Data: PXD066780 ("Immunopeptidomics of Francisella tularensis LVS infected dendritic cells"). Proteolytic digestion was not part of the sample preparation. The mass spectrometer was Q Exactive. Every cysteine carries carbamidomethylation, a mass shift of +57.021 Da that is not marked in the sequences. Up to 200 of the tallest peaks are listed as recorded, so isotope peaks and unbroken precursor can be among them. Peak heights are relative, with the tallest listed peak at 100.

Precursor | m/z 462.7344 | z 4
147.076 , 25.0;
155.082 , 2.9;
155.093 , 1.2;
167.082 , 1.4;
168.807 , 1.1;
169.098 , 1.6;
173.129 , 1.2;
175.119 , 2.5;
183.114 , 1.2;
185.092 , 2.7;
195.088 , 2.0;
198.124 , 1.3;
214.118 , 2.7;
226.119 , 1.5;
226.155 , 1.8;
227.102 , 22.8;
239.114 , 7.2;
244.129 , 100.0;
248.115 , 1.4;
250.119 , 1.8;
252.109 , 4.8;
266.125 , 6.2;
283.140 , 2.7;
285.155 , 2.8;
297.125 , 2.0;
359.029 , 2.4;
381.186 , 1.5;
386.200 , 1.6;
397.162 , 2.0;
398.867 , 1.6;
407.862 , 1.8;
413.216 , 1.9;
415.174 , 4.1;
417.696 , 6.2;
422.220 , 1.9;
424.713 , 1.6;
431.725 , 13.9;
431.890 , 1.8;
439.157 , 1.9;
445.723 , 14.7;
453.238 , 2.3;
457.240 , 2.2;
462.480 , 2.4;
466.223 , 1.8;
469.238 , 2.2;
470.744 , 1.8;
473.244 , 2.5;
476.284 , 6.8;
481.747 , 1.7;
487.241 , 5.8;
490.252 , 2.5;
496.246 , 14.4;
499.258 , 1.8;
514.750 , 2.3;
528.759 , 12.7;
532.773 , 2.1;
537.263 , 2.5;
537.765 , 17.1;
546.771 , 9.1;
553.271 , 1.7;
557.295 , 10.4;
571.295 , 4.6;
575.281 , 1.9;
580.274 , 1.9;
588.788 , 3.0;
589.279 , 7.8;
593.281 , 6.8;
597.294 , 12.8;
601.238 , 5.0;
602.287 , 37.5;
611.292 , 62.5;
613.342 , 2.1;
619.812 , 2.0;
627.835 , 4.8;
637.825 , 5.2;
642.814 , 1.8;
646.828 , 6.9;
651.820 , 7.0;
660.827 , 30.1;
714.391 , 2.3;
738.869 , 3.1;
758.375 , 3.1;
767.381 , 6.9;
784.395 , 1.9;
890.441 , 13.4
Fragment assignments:
y1 147.076
y2 244.129
b3 266.125
b8 890.441
b8(2+) 445.723
b9(2+) 496.246
b10(2+) 546.771
b11(2+) 611.292
b11(3+) 407.862
b12(2+) 660.827
b14(2+) 738.869
b15(2+) 767.381
y2-H2O 226.119
y2-NH3 227.102
b3-H2O 248.115
b9-H2O(2+) 487.241
b10-H2O(2+) 537.765
b11-H2O(2+) 602.287
b12-H2O(2+) 651.820
b15-H2O(2+) 758.375
int(SP-H2O) 167.082
int(AP) 169.098
int(SP) 185.092
int(GH) 195.088
int(VGG) 214.118
int(HT) 239.114
int(GGAP) 283.140
int(VGGA) 285.155
Possible sequences: {"AGHFRSPHTTEVVGGAPQ": 0.99}
Precursor mass error: +0.6 ppm | Matched intensity: 68% | Bond coverage: 10 of 17 | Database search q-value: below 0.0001 | Observed mass: 1846.908 Da | Residues the ladder does not order: A1-H3, F4-H8, V13-G14